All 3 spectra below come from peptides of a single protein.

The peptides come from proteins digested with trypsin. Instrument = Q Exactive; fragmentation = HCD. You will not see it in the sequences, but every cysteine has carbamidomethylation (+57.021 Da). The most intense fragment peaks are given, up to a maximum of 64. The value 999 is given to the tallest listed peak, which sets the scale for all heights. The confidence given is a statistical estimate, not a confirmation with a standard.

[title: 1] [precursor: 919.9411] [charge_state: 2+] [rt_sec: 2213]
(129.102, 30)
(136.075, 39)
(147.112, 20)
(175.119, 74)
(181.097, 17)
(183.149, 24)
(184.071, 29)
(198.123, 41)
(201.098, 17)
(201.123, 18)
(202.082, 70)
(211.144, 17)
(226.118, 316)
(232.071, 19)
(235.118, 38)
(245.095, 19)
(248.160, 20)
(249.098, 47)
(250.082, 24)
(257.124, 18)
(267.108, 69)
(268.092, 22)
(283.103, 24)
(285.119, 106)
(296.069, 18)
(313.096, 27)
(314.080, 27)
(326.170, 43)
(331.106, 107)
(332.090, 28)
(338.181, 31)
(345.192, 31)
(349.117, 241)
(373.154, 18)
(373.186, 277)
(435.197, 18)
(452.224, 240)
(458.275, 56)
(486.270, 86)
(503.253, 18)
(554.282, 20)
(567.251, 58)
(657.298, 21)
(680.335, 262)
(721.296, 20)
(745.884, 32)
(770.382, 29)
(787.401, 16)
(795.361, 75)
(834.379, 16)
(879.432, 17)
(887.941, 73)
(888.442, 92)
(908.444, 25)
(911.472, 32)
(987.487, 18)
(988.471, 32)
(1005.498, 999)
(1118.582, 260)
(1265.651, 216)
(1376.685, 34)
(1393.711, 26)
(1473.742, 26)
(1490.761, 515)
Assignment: NSM(+15.99)PQFLPIDIDNYR (secure)
Assigned peaks: 175.119: y1, 338.181: y2, 452.224: y3, 567.251: y4, 680.335: y5, 795.361: y6, 908.444: y7, 1005.498: y8, 503.253: y8^2+, 1118.582: y9, 1265.651: y10, 1393.711: y11, 1490.761: y12, 745.884: y12^2+, 202.082: b2, 349.117: b3, 721.296: b6, 834.379: b7, 435.197: y3-NH3, 987.487: y8-H2O, 988.471: y8-NH3, 1376.685: y11-NH3, 1473.742: y12-NH3, 184.071: b2-H2O, 285.119: b3-CH4SO, 331.106: b3-H2O, 332.090: b3-NH3, 657.298: b6-CH4SO, 770.382: b7-CH4SO, 887.941: precursor-CH4SO^2+, 183.149: LP-CO internal, 198.123: PQ-CO internal, 211.144: LP internal, 226.118: PQ internal, 245.095: M(+15.99)P internal, 326.170: PID internal, 373.154: M(+15.99)PQ internal, 373.186: PQF internal, 486.270: PQFL internal, 554.282: PIDID internal, 136.075: immonium Y, 888.442: precursor-CH4SO^2+ iso1

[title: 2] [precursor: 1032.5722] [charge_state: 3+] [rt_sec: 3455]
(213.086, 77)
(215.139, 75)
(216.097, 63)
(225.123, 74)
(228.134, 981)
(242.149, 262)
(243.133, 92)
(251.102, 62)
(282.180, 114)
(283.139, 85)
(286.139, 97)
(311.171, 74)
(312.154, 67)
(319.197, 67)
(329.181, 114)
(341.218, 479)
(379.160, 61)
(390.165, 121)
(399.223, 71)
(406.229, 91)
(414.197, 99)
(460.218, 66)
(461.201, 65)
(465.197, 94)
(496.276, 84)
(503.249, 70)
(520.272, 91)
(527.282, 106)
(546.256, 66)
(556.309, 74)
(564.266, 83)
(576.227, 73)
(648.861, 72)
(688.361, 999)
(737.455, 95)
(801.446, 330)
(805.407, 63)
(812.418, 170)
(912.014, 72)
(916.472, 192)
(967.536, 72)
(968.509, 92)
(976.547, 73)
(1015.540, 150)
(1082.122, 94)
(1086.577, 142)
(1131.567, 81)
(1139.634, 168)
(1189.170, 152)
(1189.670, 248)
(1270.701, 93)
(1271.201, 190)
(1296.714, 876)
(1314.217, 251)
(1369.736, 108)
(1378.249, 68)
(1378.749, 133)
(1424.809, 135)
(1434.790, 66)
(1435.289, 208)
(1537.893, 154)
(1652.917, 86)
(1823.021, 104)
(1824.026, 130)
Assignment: NILQSYVDVLQGLDLKPLAVDIPANSTAK (secure)
Assigned peaks: 319.197: y3, 406.229: y4, 520.272: y5, 688.361: y7, 801.446: y8, 916.472: y9, 1015.540: y10, 1086.577: y11, 1296.714: y13, 648.861: y13^2+, 1424.809: y14, 1537.893: y15, 1652.917: y16, 1823.021: y18, 912.014: y18^2+, 1082.122: y21^2+, 1139.634: y22^2+, 1189.170: y23^2+, 1270.701: y24^2+, 1314.217: y25^2+, 1378.249: y26^2+, 1434.790: y27^2+, 228.134: b2, 341.218: b3, 556.309: b5, 503.249: y5-NH3, 967.536: y19-NH3^2+, 1369.736: y26-NH3^2+, 216.097: QS internal, 242.149: LQ internal, 251.102: SY internal, 282.180: PLA internal, 283.139: PAN internal, 286.139: GLD internal, 311.171: LQS-H2O internal, 329.181: LQS internal, 379.160: QSY internal, 399.223: GLDL internal, 414.197: QGLD internal, 465.197: SYVD internal, 496.276: PLAVD internal, 1189.670: y23^2+ iso1, 1271.201: y24^2+ iso1, 1378.749: y26^2+ iso1, 1435.289: y27^2+ iso1, 1824.026: y18 iso1

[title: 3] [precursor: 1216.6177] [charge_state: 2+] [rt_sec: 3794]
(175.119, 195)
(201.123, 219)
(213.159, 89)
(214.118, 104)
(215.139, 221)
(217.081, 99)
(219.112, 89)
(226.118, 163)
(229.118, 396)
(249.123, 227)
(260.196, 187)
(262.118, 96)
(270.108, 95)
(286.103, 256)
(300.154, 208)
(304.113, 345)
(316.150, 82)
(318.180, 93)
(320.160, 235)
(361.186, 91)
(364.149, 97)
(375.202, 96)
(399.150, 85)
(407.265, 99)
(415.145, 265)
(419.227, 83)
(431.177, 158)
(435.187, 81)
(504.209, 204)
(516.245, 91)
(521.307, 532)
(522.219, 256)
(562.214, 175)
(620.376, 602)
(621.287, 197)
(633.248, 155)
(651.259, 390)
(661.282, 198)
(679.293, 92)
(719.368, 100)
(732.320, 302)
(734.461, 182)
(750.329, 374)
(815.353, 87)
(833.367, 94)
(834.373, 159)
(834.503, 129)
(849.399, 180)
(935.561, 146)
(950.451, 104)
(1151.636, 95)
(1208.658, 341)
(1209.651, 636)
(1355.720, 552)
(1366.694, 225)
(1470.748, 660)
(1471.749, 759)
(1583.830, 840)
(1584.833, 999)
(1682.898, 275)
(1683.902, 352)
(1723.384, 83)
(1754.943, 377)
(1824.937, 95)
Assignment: VESDTFAVLDFGSETTIVNFLK (secure)
Assigned peaks: 260.196: y2, 407.265: y3, 521.307: y4, 620.376: y5, 834.503: y7, 935.561: y8, 1151.636: y10, 1208.658: y11, 1355.720: y12, 1470.748: y13, 1583.830: y14, 1682.898: y15, 229.118: b2, 316.150: b3, 431.177: b4, 679.293: b6, 750.329: b7, 849.399: b8, 661.282: b6-H2O, 732.320: b7-H2O, 201.123: a2, 213.159: VL internal, 214.118: VN internal, 215.139: TI internal, 217.081: ES internal, 219.112: FA internal, 249.123: TF internal, 262.118: NF internal, 286.103: SDT-H2O internal, 304.113: SDT internal, 318.180: FAV internal, 320.160: TFA internal, 361.186: VNF internal, 364.149: DTF internal, 375.202: NFL internal, 419.227: TFAV internal, 435.187: DTFA internal, 1471.749: y13 iso1, 1584.833: y14 iso1, 1683.902: y15 iso1

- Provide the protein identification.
  Type IV pilus assembly protein PilM (Cthe_0656, A3DD62, Acetivibrio thermocellus).

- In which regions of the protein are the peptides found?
  NSMPQFLPIDIDNYR (109-123), NILQSYVDVLQGLDLKPLAVDIPANSTAK (150-178), VESDTFAVLDFGSETTIVNFLK (201-222).

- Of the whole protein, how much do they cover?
  That is 66 of 368 residues, so 18%.